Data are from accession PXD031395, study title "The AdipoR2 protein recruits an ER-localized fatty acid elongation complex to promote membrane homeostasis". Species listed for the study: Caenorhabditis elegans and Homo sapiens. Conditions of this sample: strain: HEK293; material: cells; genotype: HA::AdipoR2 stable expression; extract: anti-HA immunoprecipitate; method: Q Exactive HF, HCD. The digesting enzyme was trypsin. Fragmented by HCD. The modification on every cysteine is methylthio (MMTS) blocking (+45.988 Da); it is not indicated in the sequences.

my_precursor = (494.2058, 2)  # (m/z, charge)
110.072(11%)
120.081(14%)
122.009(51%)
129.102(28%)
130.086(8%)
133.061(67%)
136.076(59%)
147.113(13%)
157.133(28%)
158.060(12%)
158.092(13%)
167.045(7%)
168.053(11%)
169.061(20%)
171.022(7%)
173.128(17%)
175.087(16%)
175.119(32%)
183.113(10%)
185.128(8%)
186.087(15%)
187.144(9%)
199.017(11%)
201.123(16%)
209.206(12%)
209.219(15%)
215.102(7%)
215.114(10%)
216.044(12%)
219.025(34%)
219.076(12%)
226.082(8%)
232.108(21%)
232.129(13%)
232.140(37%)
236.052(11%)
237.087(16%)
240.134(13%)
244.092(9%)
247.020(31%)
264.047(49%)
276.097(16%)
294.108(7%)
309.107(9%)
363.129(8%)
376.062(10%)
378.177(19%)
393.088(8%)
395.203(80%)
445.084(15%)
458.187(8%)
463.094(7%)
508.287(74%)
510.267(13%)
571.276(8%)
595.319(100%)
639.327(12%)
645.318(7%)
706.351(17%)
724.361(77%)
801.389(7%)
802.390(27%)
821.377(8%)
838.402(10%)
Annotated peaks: {"122.009": "a1", "136.076": "Imm-Y", "158.092": "y1-NH3", "173.128": "internal SL-CO", "175.119": "y1", "183.113": "internal SL-H2O", "201.123": "internal SL", "215.114": "y2-NH3", "226.082": "internal NE-H2O", "232.140": "y2", "236.052": "a2", "244.092": "internal NE", "247.020": "b2-NH3", "264.047": "b2", "376.062": "b3-NH3", "378.177": "y3-NH3", "393.088": "b3", "395.203": "y3", "463.094": "b4-NH3", "508.287": "y4", "595.319": "y5", "706.351": "y6-H2O", "724.361": "y6", "821.377": "y7-NH3", "838.402": "y7"}
Assignment: CNESLYGR, 0.99
Molecular formula: C39H62N12O14S2; Precursor mass error: +2.1 ppm; Matched intensity: 57%; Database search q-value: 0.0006; Source protein: Four and a half LIM domains protein 3 (FHL3, Q13643); Protein positions: 10-17; Observed mass: 986.397 Da; Order not shown by the fragments: none